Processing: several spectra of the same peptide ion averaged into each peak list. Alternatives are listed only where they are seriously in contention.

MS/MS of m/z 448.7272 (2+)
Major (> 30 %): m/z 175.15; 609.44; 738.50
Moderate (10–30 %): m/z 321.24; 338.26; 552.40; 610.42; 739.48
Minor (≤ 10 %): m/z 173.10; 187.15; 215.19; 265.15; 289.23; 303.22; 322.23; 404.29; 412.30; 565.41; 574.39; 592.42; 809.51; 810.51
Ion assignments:
- y_1, 175.15
- y_2, 338.26
- y_4, 552.40
- y_5, 609.44
- y_6, 738.50
- y_7, 809.51
- y_2-NH3, 321.24
- y_5-NH3, 592.42
- y_5 M+1, 610.42
- y_6 M+1, 739.48
- y_7 M+1, 810.51
Interpretation: SAEGITYR
Reliability: 0.99
Modified residues: none; Matched intensity: 88%; Cleavages seen: 6 of 7

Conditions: The sample analysed here came from Zea mays. The fragments were produced by HCD. The fragment scans are low resolution (about ±0.5 m/z).